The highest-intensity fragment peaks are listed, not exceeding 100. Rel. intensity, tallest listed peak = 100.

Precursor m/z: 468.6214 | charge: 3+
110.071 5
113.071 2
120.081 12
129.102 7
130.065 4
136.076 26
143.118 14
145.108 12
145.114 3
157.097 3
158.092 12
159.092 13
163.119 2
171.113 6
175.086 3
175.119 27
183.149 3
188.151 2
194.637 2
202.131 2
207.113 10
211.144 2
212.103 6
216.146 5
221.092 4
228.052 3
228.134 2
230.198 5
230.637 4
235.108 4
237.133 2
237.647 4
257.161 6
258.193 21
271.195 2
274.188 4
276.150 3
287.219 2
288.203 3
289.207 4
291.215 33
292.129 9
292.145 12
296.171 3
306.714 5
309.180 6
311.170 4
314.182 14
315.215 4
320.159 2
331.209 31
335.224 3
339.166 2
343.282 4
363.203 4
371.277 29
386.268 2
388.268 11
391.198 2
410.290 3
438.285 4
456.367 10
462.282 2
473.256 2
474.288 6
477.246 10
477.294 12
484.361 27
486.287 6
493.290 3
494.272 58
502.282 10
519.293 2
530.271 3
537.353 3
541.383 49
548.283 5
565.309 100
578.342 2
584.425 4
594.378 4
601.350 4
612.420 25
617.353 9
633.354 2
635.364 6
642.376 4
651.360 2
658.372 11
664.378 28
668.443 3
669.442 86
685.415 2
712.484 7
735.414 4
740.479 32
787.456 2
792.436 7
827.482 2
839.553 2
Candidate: [+144.1021]-LLLGAGAVAYGVR
Confidence: very high
Next best: nothing close
Modifications: an iTRAQ 4-plex tag on the N-terminus
Formula: C62[13C]3H110N17[15N]O16
Theoretical neutral mass: 1402.8418 Da
Cleavages seen: 12 of 12
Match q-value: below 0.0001
Protein match: Prohibitin-2 (Phb2, O35129)
Residues: 25-37
Organism: Mus musculus
Order taken from the database: none
Fragment annotation: 175.12 y1, 274.19 y2, 331.21 y3, 494.27 y4, 565.31 y5, 664.38 y6, 735.41 y7, 792.44 y8, 258.19 b1, 371.28 b2, 484.36 b3, 541.38 b4, 612.42 b5, 669.44 b6, 740.48 b7, 839.55 b8, 158.09 y1-NH3, 257.16 y2-NH3, 314.18 y3-NH3, 477.25 y4-NH3, 548.28 y5-NH3, 230.20 a1, 343.28 a2, 456.37 a3, 584.43 a5, 712.48 a7, 129.10 internal GV-CO, 143.12 internal LG-CO, 157.10 internal GV, 171.11 internal LG, 207.11 internal AY-CO, 221.09 internal YG, 228.13 internal GAV, 235.11 internal AY, 292.13 internal AYG, 320.16 internal YGV, 391.20 internal VAYG, 136.08 imm Y, 145.11 tag ion

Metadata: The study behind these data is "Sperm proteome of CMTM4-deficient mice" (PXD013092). Source organism: Mus musculus. Recorded for this sample: material: sperm; itraq mix: Cmtm4 knockout and wild type. The proteins underwent trypsin digestion. Which instrument? Q Exactive.